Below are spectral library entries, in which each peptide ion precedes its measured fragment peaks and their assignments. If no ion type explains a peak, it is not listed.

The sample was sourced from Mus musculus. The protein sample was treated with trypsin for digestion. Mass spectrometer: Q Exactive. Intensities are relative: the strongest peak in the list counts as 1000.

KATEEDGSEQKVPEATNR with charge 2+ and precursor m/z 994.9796
101.108  19 a1, 112.087  20 R-NH3 immonium, 175.119  104 y1, 182.128  30 b2-H2O, 200.139  45 b2
203.102  20 internal-TE-CO, 227.102  19 internal-PE, 231.097  39 internal-TE, 289.161  38 y2, 298.139  19 internal-PEA
301.186  29 b3, 390.210  60 y3, 412.219  26 b4-H2O, 430.228  26 b4, 461.246  189 y4
541.261  19 b5-H2O, 559.272  39 b5, 590.288  23 y5, 656.289  17 b6-H2O, 658.330  11 y12 2+
669.331  25 y6-H2O, 670.316  57 y6-NH3, 674.298  152 b6, 687.341  1000 y6, 786.409  217 y7
818.351  25 b8, 895.413  52 y16 2+, 914.505  110 y8, 929.379  28 b9-H2O, 947.397  46 b9
985.974  54 p-H2O 2+, 986.471  104 p-NH3 2+, 1025.537  26 y9-NH3, 1042.562  104 y9, 1075.450  44 b10
1171.604  52 y10, 1186.528  17 b11-NH3, 1203.547  66 b11, 1258.635  43 y11, 1274.622  27 a12
1284.603  89 b12-H2O, 1302.616  119 b12, 1315.659  157 y12, 1430.689  72 y13, 1559.727  53 y14
Match probability: 99%